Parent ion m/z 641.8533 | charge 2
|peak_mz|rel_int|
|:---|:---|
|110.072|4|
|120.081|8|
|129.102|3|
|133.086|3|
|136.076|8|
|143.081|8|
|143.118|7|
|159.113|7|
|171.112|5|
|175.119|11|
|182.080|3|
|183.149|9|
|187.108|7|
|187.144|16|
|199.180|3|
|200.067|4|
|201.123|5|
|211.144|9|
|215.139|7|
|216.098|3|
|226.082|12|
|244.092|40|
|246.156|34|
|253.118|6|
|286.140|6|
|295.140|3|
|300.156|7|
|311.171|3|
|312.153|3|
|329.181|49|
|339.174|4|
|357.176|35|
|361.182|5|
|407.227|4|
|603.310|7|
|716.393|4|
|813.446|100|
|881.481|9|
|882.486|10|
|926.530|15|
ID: [Formyl]-TNIIPIIEDAR
ID confidence: 85%
Not ruled out: none
Mods: formylation on the N-terminus; Molecular formula: C56H95N15O19; Share of listed intensity explained: 69%; Backbone bonds with an ion: 8 of 10; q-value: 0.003; Protein match: rRNA 2'-O-methyltransferase fibrillarin (Fib, Q9W1V3); Protein's organism: Drosophila melanogaster; Measured neutral mass: 1281.692 Da; Order taken from the database: T1-N2, I7-E8
Peaks accounted for:
175.119,y1
246.156,y2
361.182,y3
603.310,y5
716.393,y6
813.446,y7
407.227,y7^2
926.530,y8
244.092,b2
357.176,b3
226.082,b2-H2O
216.098,a2
329.181,a3
183.149,internal-IP-CO
211.144,internal-IP

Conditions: The sample material stems from Drosophila melanogaster. Enzyme: trypsin. MS2 spectra: HCD, acquired on Q Exactive.